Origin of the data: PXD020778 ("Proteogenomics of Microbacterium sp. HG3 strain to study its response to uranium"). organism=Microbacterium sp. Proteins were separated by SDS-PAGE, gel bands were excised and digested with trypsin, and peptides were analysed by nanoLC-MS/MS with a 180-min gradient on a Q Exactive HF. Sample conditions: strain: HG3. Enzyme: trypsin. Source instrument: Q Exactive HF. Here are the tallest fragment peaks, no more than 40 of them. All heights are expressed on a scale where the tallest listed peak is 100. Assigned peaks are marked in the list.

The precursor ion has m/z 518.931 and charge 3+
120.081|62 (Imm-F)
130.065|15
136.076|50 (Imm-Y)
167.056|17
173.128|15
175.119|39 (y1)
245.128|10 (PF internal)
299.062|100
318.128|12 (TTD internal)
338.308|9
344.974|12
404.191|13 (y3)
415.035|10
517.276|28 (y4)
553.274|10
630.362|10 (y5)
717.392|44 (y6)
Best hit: ITTDYPFSLINDR
Est. probability: 90%
Mods: none
Formula: C70H107N17O23
Matched intensity: 58%
Bond coverage: 5 of 12
Measured neutral mass: 1553.771 Da